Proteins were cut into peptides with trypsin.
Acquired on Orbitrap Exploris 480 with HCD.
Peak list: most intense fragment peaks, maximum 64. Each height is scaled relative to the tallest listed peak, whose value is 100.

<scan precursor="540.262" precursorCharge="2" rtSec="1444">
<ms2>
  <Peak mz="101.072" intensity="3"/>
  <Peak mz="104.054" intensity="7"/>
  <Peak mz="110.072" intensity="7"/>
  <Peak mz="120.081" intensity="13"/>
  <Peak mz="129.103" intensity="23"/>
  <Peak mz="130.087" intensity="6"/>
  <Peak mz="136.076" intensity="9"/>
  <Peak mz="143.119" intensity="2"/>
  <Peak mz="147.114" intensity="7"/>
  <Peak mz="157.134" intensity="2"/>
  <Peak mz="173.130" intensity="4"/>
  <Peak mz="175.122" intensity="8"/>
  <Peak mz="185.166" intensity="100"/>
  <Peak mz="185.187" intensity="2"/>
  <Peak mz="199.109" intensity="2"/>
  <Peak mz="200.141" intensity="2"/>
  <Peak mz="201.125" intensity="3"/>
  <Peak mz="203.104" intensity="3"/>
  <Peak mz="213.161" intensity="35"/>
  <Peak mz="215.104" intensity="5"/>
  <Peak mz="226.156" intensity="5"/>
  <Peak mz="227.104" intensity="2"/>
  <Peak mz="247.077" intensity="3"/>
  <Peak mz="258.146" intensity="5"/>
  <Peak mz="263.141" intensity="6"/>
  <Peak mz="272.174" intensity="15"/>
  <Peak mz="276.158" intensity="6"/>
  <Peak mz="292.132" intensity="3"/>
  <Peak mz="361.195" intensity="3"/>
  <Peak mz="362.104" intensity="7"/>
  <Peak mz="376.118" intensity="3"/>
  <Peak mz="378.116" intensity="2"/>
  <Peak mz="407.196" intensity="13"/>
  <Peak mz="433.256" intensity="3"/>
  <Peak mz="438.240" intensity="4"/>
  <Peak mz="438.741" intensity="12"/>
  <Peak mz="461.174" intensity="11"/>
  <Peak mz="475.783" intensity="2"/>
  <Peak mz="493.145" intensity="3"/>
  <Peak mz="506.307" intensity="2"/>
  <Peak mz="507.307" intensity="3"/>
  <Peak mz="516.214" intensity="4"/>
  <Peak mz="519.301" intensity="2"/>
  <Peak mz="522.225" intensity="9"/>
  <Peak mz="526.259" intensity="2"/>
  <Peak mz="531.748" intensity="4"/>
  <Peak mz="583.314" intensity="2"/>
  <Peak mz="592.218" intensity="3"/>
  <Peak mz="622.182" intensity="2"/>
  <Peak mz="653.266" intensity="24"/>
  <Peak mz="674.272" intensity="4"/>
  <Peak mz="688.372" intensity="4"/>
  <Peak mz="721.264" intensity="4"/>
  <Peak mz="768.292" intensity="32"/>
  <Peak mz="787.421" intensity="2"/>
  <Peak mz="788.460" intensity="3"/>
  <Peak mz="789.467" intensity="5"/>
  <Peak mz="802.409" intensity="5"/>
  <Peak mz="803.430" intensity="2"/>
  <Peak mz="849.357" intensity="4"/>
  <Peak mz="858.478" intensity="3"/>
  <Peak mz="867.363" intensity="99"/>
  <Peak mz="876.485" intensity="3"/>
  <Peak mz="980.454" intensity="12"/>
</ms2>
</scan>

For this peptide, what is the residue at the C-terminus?
Lysine, written K.

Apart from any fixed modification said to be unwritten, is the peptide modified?
No reportable modification.

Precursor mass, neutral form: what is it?
1078.509 Da. Working: subtract the proton mass 1.00728 from the m/z, then multiply by 2.

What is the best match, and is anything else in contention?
{"VIVDMDMEK": "almost certain"}

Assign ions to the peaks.
a2 185.166; y7 867.363; b2 213.161; y6 768.292; y5 653.266; y1-H2O 129.103; y3 407.196; y8 980.454; int(VDMD) 461.174; y4 522.225; y1 147.114; imm M 104.054; int(DMD) 362.104; y1-NH3 130.087; y2 276.158; y2-H2O 258.146; int(VD) 215.104; prec-NH3++ 531.748; y7-H2O 849.357; int(DM) 247.077; int(DMDM) 493.145; int(DME) 376.118; int(MDM) 378.116